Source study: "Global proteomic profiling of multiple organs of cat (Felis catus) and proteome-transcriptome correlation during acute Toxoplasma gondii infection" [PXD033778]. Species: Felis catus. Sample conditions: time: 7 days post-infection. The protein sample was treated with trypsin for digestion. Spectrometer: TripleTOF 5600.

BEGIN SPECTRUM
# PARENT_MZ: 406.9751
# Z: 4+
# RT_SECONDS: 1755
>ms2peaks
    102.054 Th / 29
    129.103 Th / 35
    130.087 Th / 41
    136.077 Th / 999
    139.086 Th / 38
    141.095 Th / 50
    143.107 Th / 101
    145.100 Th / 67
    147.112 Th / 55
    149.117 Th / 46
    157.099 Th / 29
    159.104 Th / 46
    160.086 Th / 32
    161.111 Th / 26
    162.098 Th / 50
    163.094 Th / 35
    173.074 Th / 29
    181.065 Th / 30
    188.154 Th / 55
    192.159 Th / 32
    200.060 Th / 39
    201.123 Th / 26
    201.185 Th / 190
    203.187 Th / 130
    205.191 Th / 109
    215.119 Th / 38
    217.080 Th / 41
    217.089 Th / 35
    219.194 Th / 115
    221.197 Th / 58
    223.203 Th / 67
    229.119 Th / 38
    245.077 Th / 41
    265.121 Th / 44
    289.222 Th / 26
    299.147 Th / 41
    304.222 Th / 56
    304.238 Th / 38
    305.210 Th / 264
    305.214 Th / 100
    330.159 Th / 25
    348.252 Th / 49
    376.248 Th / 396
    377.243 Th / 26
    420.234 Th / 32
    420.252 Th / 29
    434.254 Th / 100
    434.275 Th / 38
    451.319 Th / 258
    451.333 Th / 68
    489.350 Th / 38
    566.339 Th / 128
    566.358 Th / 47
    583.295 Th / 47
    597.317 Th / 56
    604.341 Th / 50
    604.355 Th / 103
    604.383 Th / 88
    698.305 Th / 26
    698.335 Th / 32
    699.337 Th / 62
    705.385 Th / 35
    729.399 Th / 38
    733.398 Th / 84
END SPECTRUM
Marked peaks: 102.054: imm(E), 136.077: imm(Y), 305.210: intact tag, 348.252: a1, 376.248: b1, 451.319: y1, 566.339: y2, 604.355: b3, 729.399: y3, 733.398: b4
Best candidate: (itraq8)-ALDEYYDK(itraq8)
Estimated confidence: 0.90
Formula: C60[13C]14H113N15[15N]2O23 | Theoretical neutral mass: 1623.8606 Da | Backbone bonds with an ion: 6 of 7 | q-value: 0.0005 | From protein: V-type proton ATPase catalytic subunit A (ATP6V1A, A0ABI7XGE4) | Taxon: Felis catus